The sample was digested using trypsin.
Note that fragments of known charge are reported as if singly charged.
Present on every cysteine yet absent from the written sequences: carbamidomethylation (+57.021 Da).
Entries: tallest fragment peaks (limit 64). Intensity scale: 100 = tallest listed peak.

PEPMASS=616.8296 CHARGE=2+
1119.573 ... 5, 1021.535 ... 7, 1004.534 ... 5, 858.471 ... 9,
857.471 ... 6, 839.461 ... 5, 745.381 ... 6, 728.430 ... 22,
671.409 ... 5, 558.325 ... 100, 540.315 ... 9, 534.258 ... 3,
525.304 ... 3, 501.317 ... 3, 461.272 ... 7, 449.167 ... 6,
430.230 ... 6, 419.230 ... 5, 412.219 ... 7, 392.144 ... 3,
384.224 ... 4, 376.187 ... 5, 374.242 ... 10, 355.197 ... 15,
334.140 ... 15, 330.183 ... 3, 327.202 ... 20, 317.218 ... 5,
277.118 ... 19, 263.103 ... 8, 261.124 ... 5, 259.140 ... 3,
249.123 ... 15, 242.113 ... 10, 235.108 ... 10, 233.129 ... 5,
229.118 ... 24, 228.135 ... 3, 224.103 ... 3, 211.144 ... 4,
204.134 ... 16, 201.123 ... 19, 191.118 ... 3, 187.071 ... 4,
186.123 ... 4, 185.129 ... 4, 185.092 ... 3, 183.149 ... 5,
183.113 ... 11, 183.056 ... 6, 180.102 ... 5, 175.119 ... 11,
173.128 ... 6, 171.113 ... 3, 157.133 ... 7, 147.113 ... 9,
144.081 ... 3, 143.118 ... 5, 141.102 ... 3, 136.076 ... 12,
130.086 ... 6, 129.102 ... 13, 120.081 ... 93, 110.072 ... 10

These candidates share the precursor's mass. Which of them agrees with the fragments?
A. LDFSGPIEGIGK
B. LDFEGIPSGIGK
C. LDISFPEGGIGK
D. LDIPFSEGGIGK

Best fit: B
b and y ion matches: 9 for A, 13 for B, 7 for C and 7 for D.

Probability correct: 0.99
Assigned peaks:
mz,ion
120.08,immonium F
129.10,y1-H2O
130.09,y1-NH3
143.12,internal GI-CO
147.11,y1
171.11,internal GI
183.15,internal IP-CO
185.09,internal PS
186.12,y2-H2O
187.07,internal EG
201.12,a2
204.13,y2
211.14,internal IP
224.10,internal PSG-H2O
228.14,internal GIG
229.12,b2
235.11,internal DF-CO
242.11,internal PSG
249.12,internal FE-CO
263.10,internal DF
277.12,internal FE
317.22,y3
327.20,y7-H2O^2
334.14,internal FEG
355.20,internal GIPS
374.24,y4
376.19,b3
392.14,internal DFE
412.22,internal PSGIG
449.17,internal DFEG
461.27,y5
540.32,y6-H2O
558.33,y6
671.41,y7
728.43,y8
839.46,y9-H2O
857.47,y9
1004.53,y10
1119.57,y11